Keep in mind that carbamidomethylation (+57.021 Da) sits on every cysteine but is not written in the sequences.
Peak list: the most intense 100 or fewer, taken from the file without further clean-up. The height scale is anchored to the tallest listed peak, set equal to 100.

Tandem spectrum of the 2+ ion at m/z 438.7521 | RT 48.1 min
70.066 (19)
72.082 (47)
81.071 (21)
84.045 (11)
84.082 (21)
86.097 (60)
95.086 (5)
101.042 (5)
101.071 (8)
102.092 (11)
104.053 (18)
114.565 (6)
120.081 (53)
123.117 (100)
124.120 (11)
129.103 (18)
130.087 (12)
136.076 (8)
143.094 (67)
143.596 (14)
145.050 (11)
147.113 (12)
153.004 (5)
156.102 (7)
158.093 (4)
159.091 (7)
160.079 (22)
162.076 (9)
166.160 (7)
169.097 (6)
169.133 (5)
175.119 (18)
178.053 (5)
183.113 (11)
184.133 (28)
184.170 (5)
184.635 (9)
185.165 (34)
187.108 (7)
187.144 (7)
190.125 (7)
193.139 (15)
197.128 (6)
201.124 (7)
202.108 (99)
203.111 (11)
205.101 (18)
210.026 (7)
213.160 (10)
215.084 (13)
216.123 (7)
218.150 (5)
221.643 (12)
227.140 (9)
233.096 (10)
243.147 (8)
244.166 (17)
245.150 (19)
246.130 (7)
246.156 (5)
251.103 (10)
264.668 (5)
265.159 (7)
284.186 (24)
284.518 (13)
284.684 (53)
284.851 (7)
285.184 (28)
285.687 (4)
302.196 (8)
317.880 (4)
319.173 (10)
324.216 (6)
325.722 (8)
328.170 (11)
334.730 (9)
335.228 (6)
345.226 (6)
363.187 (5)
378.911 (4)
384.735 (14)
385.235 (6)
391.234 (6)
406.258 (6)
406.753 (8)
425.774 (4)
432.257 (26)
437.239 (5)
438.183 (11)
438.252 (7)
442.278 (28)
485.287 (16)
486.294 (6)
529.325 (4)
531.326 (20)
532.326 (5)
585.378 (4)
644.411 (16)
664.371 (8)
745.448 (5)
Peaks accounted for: 175.119 -> y1, 319.173 -> y3, 432.257 -> y4, 531.326 -> y5, 644.411 -> y6, 233.096 -> b2, 158.093 -> y1-NH3, 215.084 -> b2-H2O, 328.170 -> b3-H2O, 205.101 -> a2, 72.082 -> immonium V, 86.097 -> immonium L/I, 104.053 -> immonium M, 532.326 -> y5 iso1
Hits:
#1 MTLVLSGR (0.99)
Theoretical neutral mass: 875.4899 Da | Precursor mass error: -0.3 ppm | Intensity explained: 19% | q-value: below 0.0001 | Species: Ectocarpus siliculosus | Measured neutral mass: 875.490 Da | Residues the ladder does not order: M1-T2, S6-G7

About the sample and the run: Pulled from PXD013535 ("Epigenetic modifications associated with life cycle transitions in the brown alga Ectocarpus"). The analysed material came from Ectocarpus siliculosus. Recorded for this sample: strain: Ec32; material: histones from isolated nuclei; extract: acid-extracted histones, SDS-PAGE gel band, protease digest. Proteins were cut into peptides with trypsin. Instrument: Q Exactive HF-X; fragmentation: HCD.